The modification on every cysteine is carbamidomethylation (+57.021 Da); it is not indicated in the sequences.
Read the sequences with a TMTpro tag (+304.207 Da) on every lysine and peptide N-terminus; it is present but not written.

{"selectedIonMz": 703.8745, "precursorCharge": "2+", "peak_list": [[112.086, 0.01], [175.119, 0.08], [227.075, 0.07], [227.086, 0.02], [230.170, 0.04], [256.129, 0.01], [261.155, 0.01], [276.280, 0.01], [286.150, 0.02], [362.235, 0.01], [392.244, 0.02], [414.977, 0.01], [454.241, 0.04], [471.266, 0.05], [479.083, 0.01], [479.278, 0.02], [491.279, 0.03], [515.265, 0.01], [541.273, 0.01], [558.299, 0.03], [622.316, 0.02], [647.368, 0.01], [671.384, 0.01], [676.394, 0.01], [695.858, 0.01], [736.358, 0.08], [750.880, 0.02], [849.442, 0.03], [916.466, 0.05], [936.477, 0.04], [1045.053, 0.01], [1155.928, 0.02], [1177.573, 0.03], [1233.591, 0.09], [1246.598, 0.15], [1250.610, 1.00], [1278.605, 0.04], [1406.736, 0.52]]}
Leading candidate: GEMNISPAQR
Confidence in the match: 99%
Competing matches: n/a
Modified residues: only the fixed ones
Formula: C52[13C]7H100N16[15N]2O19S
Theoretical neutral mass: 1405.7308 Da
Cleavages seen: 7 of 9
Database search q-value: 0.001
Observed mass: 1405.734 Da
Stretches of unproven order: P7-Q9
Peak annotations:
- y1, 175.12
- y4, 471.27
- y5, 558.30
- y6, 671.38
- y8, 916.47
- b1, 362.24
- b2, 491.28
- b3, 622.32
- b4, 736.36
- b5, 849.44
- b6, 936.48
- y2-NH3, 286.15
- y4-NH3, 454.24
- y5-NH3, 541.27
- prec, 1406.74
- imm R-NH3, 112.09

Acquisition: Digestion enzyme: trypsin. Instrument for these spectra: Orbitrap Exploris 480. Peaks come from MaxQuant's processed lists, in which most multiply charged fragments are given as 1+.